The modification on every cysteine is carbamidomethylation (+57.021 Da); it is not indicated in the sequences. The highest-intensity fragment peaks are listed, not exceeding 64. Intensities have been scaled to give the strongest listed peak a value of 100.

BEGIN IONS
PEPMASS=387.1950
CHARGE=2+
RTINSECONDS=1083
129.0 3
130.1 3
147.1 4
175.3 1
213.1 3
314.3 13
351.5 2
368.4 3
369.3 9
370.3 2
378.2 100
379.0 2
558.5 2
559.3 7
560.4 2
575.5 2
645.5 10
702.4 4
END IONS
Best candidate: AGSYTFK (confidence 99%)
Modified residues: none; Calculated mass: 772.3756 Da; Mass error: -0.1 ppm; Cleavages seen: 4 of 6; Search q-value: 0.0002; Precursor neutral mass: 772.375 Da
Fragment ions:
129.0	b2
147.1	y1
314.3	y5-H2O++
378.2	p-H2O++
558.5	y4
645.5	y5
702.4	y6

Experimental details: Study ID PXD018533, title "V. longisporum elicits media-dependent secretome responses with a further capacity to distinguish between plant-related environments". Material from Verticillium longisporum was analysed. The sample: strain: Vl43; material: culture supernatant (exoproteome); medium: simulated xylem medium; time: 4 days in test medium after 4 days pre-culture. Protease: trypsin. Peptides were fragmented with CID and the spectra were recorded on LTQ Orbitrap Velos. The fragment scans are low resolution (about ±0.5 m/z).